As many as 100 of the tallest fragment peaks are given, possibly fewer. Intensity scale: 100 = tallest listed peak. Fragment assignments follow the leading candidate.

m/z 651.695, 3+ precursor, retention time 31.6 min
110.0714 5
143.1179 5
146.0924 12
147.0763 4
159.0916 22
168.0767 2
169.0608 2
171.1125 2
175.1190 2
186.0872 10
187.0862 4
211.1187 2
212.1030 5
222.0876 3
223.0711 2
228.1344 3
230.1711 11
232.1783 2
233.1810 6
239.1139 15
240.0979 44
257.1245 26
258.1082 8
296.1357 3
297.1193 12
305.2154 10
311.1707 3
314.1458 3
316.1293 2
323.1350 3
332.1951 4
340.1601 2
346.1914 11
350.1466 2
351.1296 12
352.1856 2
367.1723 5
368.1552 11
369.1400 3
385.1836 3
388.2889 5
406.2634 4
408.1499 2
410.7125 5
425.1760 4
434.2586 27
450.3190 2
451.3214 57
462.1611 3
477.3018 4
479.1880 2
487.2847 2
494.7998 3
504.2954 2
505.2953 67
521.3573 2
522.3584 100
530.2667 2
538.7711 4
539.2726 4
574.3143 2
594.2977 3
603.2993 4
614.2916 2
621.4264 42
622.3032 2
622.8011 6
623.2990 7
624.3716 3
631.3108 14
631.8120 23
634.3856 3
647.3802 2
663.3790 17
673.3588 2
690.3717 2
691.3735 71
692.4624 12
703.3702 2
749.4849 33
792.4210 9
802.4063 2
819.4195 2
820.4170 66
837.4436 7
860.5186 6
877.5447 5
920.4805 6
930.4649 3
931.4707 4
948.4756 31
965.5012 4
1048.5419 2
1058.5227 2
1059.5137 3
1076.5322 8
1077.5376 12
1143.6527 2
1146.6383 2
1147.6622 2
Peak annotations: 143.1179 AV-CO internal, 159.0916 W immonium, 171.1125 AV internal, 186.0872 QG internal, 228.1344 GAV internal, 240.0979 EQ-H2O internal, 257.1245 QQ internal, 258.1082 EQ internal, 305.2154 cleaved tag, 314.1458 QQG internal, 316.1293 WE internal, 385.1836 QQQ internal, 406.2634 a1, 434.2586 b1, 451.3214 y1, 477.3018 a2, 487.2847 b2-H2O, 505.2953 b2, 522.3584 y2, 621.4264 y3, 663.3790 a3, 673.3588 b3-H2O, 691.3735 b3, 692.4624 y4, 749.4849 y5, 792.4210 a4, 802.4063 b4-H2O, 820.4170 b4, 860.5186 y6-NH3, 877.5447 y6, 920.4805 a5, 930.4649 b5-H2O, 931.4707 b5-H2O 13C, 948.4756 b5, 1048.5419 a6, 1058.5227 b6-H2O, 1059.5137 b6-NH3, 1076.5322 b6
Peptide candidates:
1. [+304.2071]-EAWEQQQGAVAK[+304.2071] (prob. 99%)
Elemental formula: C74[13C]14H139N19[15N]4O26 | Monoisotopic mass: 1952.0613 Da | Matched intensity: 71% | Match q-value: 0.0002 | Protein: Nucleolar protein 9 (NOP9, Q86U38) | Protein positions: 614-625 | Taxon: Homo sapiens | Precursor neutral mass: 1952.063 Da | Order taken from the database: none

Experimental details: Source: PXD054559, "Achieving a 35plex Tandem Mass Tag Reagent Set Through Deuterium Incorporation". Origin (species): Homo sapiens. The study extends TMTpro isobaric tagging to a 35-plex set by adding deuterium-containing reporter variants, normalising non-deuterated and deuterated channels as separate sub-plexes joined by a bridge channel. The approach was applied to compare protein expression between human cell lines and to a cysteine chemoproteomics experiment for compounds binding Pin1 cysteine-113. Experimental condition: material: cells. Proteins were digested with trypsin. Fragment ions were generated by HCD.